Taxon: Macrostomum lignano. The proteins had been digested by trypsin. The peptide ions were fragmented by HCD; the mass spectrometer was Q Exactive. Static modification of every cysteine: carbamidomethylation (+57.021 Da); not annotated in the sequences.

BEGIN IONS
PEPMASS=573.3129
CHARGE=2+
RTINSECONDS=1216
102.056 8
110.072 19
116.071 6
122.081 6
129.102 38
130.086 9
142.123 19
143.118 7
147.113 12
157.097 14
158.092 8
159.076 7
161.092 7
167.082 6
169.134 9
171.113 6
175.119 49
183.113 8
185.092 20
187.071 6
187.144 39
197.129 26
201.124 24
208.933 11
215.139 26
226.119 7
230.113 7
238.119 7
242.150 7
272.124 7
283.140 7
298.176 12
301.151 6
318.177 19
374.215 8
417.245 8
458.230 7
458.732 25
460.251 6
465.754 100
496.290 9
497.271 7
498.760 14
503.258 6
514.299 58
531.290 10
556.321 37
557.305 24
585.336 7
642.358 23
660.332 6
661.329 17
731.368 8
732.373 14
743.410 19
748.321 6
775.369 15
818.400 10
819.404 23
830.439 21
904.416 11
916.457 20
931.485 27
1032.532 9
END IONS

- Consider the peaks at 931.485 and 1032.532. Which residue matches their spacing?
  Gap of 101.047 observed, consistent with residue mass 101.048 for threonine (T).

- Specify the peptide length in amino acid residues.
  12 residues long.

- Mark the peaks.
  y1-H2O (129.102) | y1-NH3 (130.086) | y1 (147.113) | a2 (187.144) | b2-H2O (197.129) | b2 (215.139) | GAP internal (226.119) | TGA internal (230.113) | b3-H2O (298.176) | y3-NH3 (301.151) | y3 (318.177) | y4 (417.245) | y5-NH3 (497.271) | y5 (514.299) | y6 (585.336) | y7 (642.358) | y8 (743.410) | y9 (830.439) | y10 (931.485) | y11 (1032.532)

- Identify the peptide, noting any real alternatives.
  ITTSTGAPVGNK (99%)
Further peaks fit a co-eluting peptide: EVPSAEASPTR, charge 2, m/z 572.29; its peaks: y1 (175.119) | y4 (460.251) | y5 (531.290) | y6 (660.332) | y7 (731.368) | y8 (818.400)